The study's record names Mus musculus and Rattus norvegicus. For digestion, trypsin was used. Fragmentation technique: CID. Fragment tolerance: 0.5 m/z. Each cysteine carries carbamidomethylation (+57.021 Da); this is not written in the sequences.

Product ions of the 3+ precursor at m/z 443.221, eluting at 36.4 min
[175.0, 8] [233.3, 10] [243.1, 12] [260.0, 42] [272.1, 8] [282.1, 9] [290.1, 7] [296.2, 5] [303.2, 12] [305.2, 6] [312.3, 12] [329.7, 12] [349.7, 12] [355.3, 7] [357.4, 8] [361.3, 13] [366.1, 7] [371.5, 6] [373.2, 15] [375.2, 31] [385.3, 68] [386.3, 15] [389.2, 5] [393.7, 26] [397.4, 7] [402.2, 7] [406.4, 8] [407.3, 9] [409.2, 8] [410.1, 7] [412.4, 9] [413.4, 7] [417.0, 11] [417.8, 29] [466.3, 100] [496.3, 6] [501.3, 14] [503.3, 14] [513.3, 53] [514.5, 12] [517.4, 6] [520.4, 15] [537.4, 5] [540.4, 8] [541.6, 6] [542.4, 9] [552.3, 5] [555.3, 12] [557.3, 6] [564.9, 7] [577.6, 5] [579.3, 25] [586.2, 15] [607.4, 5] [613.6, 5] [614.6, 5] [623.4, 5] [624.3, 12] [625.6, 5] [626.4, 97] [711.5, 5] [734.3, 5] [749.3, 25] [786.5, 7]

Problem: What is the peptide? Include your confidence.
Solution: KAPECYLYQR
Conf.: 99%
Other possibilities: none

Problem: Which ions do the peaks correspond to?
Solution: {"175.0": "y1", "290.1": "y4(2+)", "303.2": "y2", "375.2": "b6(2+)", "409.2": "b4-NH3", "466.3": "y3", "513.3": "b8(2+)", "564.9": "y8(2+)", "579.3": "y4", "586.2": "b5", "749.3": "b6"}